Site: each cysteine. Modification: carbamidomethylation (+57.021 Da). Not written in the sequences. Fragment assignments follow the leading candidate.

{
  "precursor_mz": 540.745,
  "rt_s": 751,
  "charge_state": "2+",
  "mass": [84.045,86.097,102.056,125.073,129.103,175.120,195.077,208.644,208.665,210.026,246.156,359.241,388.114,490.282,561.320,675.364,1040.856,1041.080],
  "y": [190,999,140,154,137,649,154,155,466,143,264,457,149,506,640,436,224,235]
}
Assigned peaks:
- 175.12: y1+ +R
- 246.16: y2+ +A
- 359.24: y3+ +L
- 490.28: y4+ +M
- 561.32: y5+ +A
- 675.36: y6+ +N
- 102.06: a1+
- 84.05: imm. E-H2O
- 86.10: imm. L/I
Call: EEM(ox)NAMLAR
How sure: 99%
Other contenders: -
Calculated monoisotopic mass: 1079.4740 Da | Intensity explained: 70% | Backbone bonds with an ion: 6 of 8 | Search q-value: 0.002 | Residues the ladder does not order: E1-M3

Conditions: Source organism: Homo sapiens. The study maps ubiquitination sites on the actin polymerase VASP. Myc-tagged human VASP was expressed in HEK293 cells treated with the proteasome inhibitor MG-132, immunoprecipitated, gel-purified and digested with ArgC or trypsin to identify ubiquitinated lysines. Proteolysis: trypsin. Instrument = Q Exactive HF; fragmentation = HCD.